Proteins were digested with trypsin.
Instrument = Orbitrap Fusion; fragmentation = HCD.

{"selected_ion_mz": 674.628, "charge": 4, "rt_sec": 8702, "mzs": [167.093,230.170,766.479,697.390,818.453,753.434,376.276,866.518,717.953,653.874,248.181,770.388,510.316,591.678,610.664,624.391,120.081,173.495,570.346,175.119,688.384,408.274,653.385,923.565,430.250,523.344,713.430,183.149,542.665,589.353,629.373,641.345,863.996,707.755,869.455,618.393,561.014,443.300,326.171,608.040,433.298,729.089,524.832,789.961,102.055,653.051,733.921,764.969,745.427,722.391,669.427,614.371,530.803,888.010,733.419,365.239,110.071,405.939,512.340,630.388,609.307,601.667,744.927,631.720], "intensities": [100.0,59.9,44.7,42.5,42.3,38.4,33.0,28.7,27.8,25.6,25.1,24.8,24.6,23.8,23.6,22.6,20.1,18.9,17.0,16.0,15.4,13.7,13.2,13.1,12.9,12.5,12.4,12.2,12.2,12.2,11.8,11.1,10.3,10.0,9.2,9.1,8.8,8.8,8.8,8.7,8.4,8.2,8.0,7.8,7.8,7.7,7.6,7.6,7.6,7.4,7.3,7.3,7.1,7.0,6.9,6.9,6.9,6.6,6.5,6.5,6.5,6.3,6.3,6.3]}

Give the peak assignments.
ion	m/z
y1	376.276
y2	523.344
y3	624.391
y4	753.434
y5	866.518
y6^2	530.803
b4^2	443.300
b5^2	524.832
b6^2	589.353
b7^2	653.874
b8^2	697.390
b10^2	818.453
b11^3	610.664
b8-H2O^2	688.384
b9-H2O^2	744.927
immonium E	102.055
immonium H	110.071
immonium F	120.081
whole tag	230.170
b9-H2O^2+i	745.427

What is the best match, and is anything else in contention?
1. [+229.1629]-LK[+229.1629]NAYEESLEH[+57.0215]LETFK[+229.1629] 0.90

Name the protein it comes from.
Myosin-7 (MYH7, P79293), residues 1484 to 1499; it is shared, with other genes numbering 22.